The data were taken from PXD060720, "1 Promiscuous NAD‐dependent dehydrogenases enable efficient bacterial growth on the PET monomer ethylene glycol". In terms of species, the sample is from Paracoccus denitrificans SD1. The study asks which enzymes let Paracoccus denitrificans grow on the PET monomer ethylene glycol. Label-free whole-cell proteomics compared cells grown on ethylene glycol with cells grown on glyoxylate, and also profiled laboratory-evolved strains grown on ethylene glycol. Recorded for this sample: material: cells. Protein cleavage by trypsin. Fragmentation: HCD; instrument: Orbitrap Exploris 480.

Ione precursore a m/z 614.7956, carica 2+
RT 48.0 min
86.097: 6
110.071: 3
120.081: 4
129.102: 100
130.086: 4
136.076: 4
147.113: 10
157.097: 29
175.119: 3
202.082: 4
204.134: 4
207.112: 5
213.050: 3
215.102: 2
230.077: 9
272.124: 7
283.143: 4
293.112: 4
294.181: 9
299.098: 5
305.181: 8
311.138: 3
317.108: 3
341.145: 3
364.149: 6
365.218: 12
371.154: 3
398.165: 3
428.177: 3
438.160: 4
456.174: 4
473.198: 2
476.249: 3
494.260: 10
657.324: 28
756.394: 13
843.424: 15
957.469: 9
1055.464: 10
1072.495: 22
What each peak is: 147.113 -> y1 +K; 294.181 -> y2 +F; 365.218 -> y3 +A; 494.260 -> y4 +E; 657.324 -> y5 +Y; 756.394 -> y6 +V; 843.424 -> y7 +S; 957.469 -> y8 +N; 1072.495 -> y9 +D; 157.097 -> b2 +GV; 272.124 -> b3 +D; 473.198 -> b5 +NS; 130.086 -> y1-NH3; 476.249 -> y4-H2O; 1055.464 -> y9-NH3; 456.174 -> b5-NH3; 129.102 -> a2; 202.082 -> NS internal; 215.102 -> VD internal; 230.077 -> DN internal; 293.112 -> YE internal; 299.098 -> DNS-H2O internal; 317.108 -> DNS internal; 364.149 -> YEA internal; 120.081 -> imm F; 136.076 -> imm Y
Top candidate: GVDNSVYEAFK
Match confidence: high, 99%
Formula: C55H81N13O19
Theoretical neutral mass: 1227.5772 Da
Bonds covered: 9 of 10
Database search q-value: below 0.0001
Source protein: Nucleoside-binding protein (Pden_0528, A1AZE6)
Protein positions: 253-263
Measured neutral mass: 1227.577 Da